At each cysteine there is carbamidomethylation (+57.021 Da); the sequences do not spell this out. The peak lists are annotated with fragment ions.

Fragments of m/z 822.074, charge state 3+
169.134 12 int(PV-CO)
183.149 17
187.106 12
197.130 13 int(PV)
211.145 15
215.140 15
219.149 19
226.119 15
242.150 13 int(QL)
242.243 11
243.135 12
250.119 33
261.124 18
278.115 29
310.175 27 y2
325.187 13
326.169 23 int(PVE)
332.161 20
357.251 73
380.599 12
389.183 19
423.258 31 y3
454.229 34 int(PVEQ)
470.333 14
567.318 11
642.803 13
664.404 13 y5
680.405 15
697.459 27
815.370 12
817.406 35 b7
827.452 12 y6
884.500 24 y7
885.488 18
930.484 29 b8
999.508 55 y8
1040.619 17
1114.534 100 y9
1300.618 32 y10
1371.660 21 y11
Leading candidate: YSPVEQLLYAWDDGYQILYK (0.99)
Matched intensity: 51%
Bond coverage: 11 of 19
Measured neutral mass: 2463.200 Da
Order not fixed by the main ion series: Y1-L7, Q16-I17, Y19-K20

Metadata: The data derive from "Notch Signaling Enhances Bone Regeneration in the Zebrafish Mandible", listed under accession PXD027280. The origin of the sample is Danio rerio. Conditions of this sample: material: regenerating mandible tissue. Proteins were proteolysed with trypsin. The spectra were recorded on Q Exactive HF. Where isotope peaks gave a fragment's charge, it was converted to its singly charged m/z.